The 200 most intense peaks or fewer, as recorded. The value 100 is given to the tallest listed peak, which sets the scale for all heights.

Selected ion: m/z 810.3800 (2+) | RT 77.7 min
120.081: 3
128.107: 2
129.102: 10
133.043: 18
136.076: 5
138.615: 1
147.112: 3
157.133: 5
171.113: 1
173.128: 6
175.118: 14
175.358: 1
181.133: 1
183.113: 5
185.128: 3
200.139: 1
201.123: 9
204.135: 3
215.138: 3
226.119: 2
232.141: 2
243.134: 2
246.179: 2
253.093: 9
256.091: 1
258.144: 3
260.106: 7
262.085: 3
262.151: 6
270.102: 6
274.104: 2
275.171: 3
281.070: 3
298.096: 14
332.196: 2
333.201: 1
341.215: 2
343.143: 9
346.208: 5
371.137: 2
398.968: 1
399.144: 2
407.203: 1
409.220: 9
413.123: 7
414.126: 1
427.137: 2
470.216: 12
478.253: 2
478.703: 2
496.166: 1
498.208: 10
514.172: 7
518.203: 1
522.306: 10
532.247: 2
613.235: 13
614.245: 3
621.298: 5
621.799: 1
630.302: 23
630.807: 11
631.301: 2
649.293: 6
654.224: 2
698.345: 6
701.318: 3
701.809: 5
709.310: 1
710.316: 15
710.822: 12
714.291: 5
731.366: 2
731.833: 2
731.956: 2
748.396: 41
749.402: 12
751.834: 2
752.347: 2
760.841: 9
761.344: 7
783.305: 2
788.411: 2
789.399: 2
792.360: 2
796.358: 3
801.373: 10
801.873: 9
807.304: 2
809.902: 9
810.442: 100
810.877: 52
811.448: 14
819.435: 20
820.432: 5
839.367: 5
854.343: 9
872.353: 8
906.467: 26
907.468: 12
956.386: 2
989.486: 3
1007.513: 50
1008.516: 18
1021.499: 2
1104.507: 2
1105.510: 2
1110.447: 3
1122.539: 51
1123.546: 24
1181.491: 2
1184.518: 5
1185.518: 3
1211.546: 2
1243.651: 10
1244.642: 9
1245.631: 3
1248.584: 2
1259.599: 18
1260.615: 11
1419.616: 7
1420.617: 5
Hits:
* VTC[+57.0215]HDTSAPELFSR (confidence 99%)
Modifications: carbamidomethylation on C3
Theoretical neutral mass: 1618.7410 Da
Mass error: +2.8 ppm
Taxon: Homo sapiens
Observed mass: 1618.745 Da
Peak identities:
m/z 175.12: y1
m/z 262.15: y2
m/z 409.22: y3
m/z 522.31: y4
m/z 748.40: y6
m/z 819.44: y7
m/z 906.47: y8
m/z 1007.51: y9
m/z 1122.54: y10
m/z 1259.60: y11
m/z 630.30: y11^2
m/z 1419.62: y12
m/z 710.32: y12^2
m/z 760.84: y13^2
m/z 201.12: b2
m/z 498.21: b4
m/z 613.24: b5
m/z 714.29: b6
m/z 872.35: b8
m/z 1211.55: b11
m/z 731.37: y6-NH3
m/z 1105.51: y10-NH3
m/z 621.30: y11-H2O^2
m/z 701.32: y12-H2O^2
m/z 701.81: y12-NH3^2
m/z 751.83: y13-H2O^2
m/z 183.11: b2-H2O
m/z 343.14: b3-H2O
m/z 783.31: b7-H2O
m/z 854.34: b8-H2O
m/z 173.13: a2
m/z 470.22: a4
m/z 801.37: precursor-H2O^2
m/z 215.14: int. EL-CO
m/z 243.13: int. EL
m/z 253.09: int. HD
m/z 262.09: int. TC[+57.0215]
m/z 270.10: int. C[+57.0215]H-CO
m/z 298.10: int. C[+57.0215]H
m/z 399.14: int. TC[+57.0215]H
m/z 413.12: int. C[+57.0215]HD
m/z 514.17: int. TC[+57.0215]HD
m/z 120.08: imm F
m/z 133.04: imm C(cam)
m/z 414.13: int. C[+57.0215]HD iso1
m/z 621.80: y11-H2O^2 iso1
m/z 630.81: y11^2 iso1
m/z 710.82: y12^2 iso1
m/z 749.40: y6 iso1
m/z 761.34: y13^2 iso1
m/z 801.87: precursor-H2O^2 iso1
m/z 820.43: y7 iso1
m/z 907.47: y8 iso1
m/z 1008.52: y9 iso1
m/z 1123.55: y10 iso1
m/z 1420.62: y12 iso1

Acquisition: Sample organism: Homo sapiens. The sample: strain: OVISE; material: cultured cells; genotype: ARID1A mutant with tet-inducible wild-type ARID1A; treatment: doxycycline (ARID1A induction); dose: 1 µg/ml; time: 96 h; medium: RPMI 1640 with 10% fetal calf serum. Enzymatic digestion was performed using trypsin. Fragmentation by HCD.